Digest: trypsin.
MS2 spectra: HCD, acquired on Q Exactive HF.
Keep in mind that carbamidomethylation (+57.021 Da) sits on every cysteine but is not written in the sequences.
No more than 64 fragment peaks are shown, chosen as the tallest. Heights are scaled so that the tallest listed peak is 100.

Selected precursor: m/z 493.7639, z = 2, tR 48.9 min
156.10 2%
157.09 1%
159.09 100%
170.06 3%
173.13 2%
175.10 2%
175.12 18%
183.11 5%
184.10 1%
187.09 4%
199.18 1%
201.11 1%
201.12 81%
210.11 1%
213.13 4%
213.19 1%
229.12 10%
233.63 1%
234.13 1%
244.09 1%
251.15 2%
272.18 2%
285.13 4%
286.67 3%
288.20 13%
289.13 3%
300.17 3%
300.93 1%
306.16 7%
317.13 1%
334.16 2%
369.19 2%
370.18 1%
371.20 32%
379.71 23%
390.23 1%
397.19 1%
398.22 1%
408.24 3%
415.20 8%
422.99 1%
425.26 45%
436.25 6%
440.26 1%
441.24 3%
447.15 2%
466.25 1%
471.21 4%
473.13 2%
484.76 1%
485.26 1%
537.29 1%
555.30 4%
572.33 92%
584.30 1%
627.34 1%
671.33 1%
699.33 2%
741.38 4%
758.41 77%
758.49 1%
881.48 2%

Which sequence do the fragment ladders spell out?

A precursor at m/z 493.7639 with charge 2+ means a neutral mass of 985.513 Da.

y series read C-terminus first; origin at water plus a proton (19.018):
y1 175.12: +156.10 = R
y2 288.20: +113.08 = L/I
y3 425.26: +137.06 = H
y4 572.33: +147.07 = F
y5 758.41: +186.08 = W
Interval from the last y ion to the full peptide (MH+): 228.11 = a gap that could be D + L/I, or E + V, or M + P

b ladder (N-terminus first), start = proton (1.007):
b2 229.12: +228.11 = a gap that could be D + L/I, or E + V, or M + P
b3 415.20: +186.08 = W
b5 699.33: +284.13 = a gap that could be F + H
Step from the final b ion to the whole peptide (MH+ - H2O): 269.18 = a gap that could be L/I + R

These singly charged ions give only part of the sequence: <228.11>WFHLR. Any L could be I.

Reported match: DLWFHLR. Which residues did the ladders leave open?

Gap 228.11 -> DL (228.111)
Total: 985.513 Da calculated, 985.513 Da from the precursor.

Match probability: 99%
Annotation: 159.09 (immonium W), 572.33 (y4), 201.12 (a2), 758.41 (y5), 425.26 (y3), 371.20 (y5-NH3 2+), 379.71 (y5 2+), 175.12 (y1), 288.20 (y2), 229.12 (b2), 415.20 (b3), 306.16 (internal-WF-CO), 436.25 (y6 2+), 555.30 (y4-NH3), 285.13 (internal-FH), 741.38 (y5-NH3), 471.21 (internal-WFH), 408.24 (y3-NH3), 286.67 (y4 2+), 300.17 (internal-LW), 251.15 (internal-HL), 272.18 (internal-LW-CO), 334.16 (internal-WF), 699.33 (b5), 398.22 (internal-FHL), 584.30 (internal-LWFH), 485.26 (precursor-NH3 2+), 397.19 (b3-H2O), 671.33 (a5), 484.76 (precursor-H2O 2+)